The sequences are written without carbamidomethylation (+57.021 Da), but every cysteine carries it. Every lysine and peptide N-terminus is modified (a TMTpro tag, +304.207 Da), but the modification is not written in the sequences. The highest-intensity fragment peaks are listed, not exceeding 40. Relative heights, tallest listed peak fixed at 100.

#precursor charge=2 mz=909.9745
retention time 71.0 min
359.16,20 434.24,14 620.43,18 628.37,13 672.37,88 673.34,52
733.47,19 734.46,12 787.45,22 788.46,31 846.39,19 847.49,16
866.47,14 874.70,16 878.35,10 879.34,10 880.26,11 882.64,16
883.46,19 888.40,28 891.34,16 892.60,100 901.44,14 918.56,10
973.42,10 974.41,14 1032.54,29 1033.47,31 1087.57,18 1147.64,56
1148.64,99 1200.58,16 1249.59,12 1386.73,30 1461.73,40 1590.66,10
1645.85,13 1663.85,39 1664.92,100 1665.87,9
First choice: EGEILADDTPDALR - 95%
Modifications: only the fixed ones
Formula: C71[13C]7H128N18[15N]2O29
Precursor error: +0.7 ppm
Matched intensity: 26%
Backbone bonds with an ion: 7 of 13
Residues the ladder does not order: G2-E3, A6-D7, T9-D11, A12-R14
Labelled peaks: y6 = 672.37 | b8 = 1147.64 | b7 = 1032.54 | y7 = 787.45 | y3 = 359.16 | b5 = 846.39 | b4 = 733.47 | b3 = 620.43 | b1 = 434.24 | y9 = 973.42

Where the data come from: Species of origin: Streptomyces formicae. Conditions of this sample: material: whole-cell biomass; medium: SFM agar; time: 5 days growth. enzyme=trypsin. The spectra come from Orbitrap Eclipse, and fragmentation was by CID. Fragment m/z values are accurate only to about 0.5.